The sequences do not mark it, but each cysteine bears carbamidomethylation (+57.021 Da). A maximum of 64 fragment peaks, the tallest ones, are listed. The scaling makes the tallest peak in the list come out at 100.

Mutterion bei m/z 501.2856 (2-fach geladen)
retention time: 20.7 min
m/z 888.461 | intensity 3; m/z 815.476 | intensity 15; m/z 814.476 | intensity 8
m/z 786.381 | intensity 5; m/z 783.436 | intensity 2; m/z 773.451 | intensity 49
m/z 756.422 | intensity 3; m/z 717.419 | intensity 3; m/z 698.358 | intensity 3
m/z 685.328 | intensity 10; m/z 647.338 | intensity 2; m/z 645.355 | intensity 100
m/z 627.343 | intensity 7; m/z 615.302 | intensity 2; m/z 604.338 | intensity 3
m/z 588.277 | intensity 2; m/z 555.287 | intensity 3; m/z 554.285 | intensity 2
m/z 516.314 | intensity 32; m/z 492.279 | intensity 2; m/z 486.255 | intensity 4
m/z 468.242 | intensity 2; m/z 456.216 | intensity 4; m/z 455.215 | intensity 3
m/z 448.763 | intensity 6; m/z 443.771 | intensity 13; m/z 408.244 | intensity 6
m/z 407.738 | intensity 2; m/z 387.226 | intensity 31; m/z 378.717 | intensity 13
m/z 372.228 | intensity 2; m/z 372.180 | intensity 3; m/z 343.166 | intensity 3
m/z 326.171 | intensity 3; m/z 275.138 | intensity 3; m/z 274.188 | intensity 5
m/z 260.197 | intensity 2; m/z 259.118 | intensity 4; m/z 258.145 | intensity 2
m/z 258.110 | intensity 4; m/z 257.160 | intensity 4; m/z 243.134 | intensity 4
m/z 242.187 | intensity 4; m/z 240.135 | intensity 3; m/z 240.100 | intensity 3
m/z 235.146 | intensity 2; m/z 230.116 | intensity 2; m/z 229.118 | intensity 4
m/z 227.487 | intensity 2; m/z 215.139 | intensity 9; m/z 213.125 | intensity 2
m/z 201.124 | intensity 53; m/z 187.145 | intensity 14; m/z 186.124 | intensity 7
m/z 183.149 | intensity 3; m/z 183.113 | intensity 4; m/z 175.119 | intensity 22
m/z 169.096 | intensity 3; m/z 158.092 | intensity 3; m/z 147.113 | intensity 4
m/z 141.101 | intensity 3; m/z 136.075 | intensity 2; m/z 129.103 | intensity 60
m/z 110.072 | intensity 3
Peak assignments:
y(1) +R 175.119
y(2) +V 274.188
y(4) +EI 516.314
y(5) +E 645.355
y(6) +K 773.451
y(6)²⁺ 387.226
y(7)²⁺ +L 443.771
b(2) +DL 229.118
b(4) +KE 486.255
b(5) +E 615.302
y(1)-NH3 158.092
y(2)-NH3 257.160
y(5)-H2O 627.343
y(6)-NH3 756.422
y(6)-NH3²⁺ 378.717
b(4)-H2O 468.242
a(2) 201.124
parent-H2O²⁺ 492.279
int. EI-CO 215.139
int. KE-H2O 240.135
int. LK 242.187
int. EI 243.134
int. KE 258.145
Putative peptide: DLKEEIVR [99%]
Modifications: none
Elemental formula: C43H76N12O15
Monoisotopic mass: 1000.5553 Da
Mass error: +1.3 ppm
Backbone bonds with an ion: 7 of 7
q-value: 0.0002
Protein match: Desmoplakin (DSP, E1BKT9)
Residues: 1258-1265
Organism: Bos taurus

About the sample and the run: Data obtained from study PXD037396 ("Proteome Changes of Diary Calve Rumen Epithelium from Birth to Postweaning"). The biological material was derived from Bos taurus. The sample: strain: Holstein; material: rumen epithelium. Cleaved with trypsin. Peptides were fragmented with HCD and the spectra were recorded on Q Exactive HF.